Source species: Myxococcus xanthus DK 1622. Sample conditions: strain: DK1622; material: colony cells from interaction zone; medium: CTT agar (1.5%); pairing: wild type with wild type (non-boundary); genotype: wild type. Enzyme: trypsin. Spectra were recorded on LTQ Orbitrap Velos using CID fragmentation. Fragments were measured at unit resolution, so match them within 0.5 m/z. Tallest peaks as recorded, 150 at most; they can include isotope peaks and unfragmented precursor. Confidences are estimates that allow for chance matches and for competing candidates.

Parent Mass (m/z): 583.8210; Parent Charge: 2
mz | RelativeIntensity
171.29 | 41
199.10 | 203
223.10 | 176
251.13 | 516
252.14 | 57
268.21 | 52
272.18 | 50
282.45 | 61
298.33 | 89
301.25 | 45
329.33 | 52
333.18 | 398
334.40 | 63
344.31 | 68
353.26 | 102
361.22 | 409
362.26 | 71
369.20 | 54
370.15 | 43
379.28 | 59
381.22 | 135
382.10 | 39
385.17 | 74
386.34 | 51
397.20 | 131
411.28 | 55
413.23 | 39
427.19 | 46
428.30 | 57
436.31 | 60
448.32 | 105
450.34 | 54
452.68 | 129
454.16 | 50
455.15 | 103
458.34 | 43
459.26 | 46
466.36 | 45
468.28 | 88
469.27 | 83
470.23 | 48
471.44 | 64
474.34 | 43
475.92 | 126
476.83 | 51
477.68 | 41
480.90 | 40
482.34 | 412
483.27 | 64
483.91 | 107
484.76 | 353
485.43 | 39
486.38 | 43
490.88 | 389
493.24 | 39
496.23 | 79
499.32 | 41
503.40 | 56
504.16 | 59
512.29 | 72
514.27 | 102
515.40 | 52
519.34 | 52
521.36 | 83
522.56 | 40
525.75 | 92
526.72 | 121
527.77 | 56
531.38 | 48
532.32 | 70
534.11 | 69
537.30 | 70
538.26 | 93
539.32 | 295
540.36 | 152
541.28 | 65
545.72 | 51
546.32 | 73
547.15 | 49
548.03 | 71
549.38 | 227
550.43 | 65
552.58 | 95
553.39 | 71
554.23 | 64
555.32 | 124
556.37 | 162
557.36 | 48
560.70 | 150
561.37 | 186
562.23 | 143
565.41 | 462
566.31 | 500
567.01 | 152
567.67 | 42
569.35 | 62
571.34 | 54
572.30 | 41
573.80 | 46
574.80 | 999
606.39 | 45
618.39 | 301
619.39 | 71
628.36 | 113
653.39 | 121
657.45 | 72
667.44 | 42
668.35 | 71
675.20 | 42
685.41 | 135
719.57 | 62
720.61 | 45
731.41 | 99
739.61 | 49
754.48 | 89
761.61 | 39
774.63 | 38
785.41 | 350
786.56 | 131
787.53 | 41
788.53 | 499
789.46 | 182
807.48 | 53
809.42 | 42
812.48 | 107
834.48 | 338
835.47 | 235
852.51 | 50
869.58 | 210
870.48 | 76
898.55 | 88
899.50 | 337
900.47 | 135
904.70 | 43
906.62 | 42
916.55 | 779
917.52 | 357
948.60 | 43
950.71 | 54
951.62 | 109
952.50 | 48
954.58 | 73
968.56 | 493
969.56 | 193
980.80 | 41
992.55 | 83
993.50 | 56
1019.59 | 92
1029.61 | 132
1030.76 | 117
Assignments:
y3 +TGR: 333.18
y4 +D: 448.32
y5 +I: 561.37
y6 +G: 618.39
y7 +L: 731.41
y8 +G: 788.53
y9 +Q: 916.55
y10 +L: 1029.61
b2 +HL: 251.13
b3 +Q: 379.28
b4 +G: 436.31
b5 +L: 549.38
b6 +G: 606.39
b7 +I: 719.57
b8 +D: 834.48
b10 +TG: 992.55
y9-H2O: 898.55
b3-H2O: 361.22
b5-H2O: 531.38
b5-NH3: 532.32
a5: 521.36
parent-H2O++: 574.80
b5 isotope: 550.43
y6 isotope: 619.39
y8 isotope: 789.46
b8 isotope: 835.47
y9 isotope: 917.52
b10 isotope: 993.50
Suggested sequence: HLQGLGIDTGR
Confidence in the match: 99%
Modified residues: none; Error: +6.1 ppm; Bond coverage: 9 of 10; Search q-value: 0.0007; Species: Myxococcus xanthus; Neutral mass: 1165.627 Da